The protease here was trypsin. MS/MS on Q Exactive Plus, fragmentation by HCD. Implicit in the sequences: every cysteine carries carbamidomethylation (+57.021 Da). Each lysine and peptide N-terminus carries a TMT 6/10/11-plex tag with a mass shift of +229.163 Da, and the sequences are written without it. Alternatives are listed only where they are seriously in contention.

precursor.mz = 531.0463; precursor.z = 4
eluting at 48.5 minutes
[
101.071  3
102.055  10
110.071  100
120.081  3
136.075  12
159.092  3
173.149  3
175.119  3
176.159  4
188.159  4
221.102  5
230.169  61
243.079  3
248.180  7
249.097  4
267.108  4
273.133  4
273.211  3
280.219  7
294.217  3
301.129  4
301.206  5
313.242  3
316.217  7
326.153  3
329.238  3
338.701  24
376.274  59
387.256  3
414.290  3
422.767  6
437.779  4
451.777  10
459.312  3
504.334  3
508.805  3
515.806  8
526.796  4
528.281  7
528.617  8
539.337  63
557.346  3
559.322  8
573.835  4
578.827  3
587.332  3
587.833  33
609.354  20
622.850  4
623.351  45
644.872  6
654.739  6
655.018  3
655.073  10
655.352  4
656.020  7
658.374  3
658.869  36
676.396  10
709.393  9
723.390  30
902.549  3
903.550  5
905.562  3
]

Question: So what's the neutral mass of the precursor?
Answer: Result 2120.156 Da; calc: (m/z − 1.00728) × 4.

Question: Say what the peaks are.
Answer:
* 376.274 = y1
* 539.337 = y2
* 676.396 = y3
* 338.701 = y3(2+)
* 294.217 = b1(2+)
* 387.256 = b2(2+)
* 902.549 = b3
* 451.777 = b3(2+)
* 515.806 = b4(2+)
* 559.322 = b5(2+)
* 587.833 = b6(2+)
* 623.351 = b7(2+)
* 658.869 = b8(2+)
* 723.390 = b9(2+)
* 528.281 = b10(3+)
* 578.827 = b6-H2O(2+)
* 249.097 = internal EH-H2O
* 267.108 = internal EH
* 273.133 = internal HY-CO
* 301.129 = internal HY
* 101.071 = imm Q
* 102.055 = imm E
* 110.071 = imm H
* 136.075 = imm Y
* 159.092 = imm W
* 230.169 = whole tag
* 528.617 = b10(3+) iso1

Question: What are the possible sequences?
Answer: KWEQSGAAEHYK (prob. 0.99)

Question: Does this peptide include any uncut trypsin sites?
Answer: Number missed: 1, directly after K1.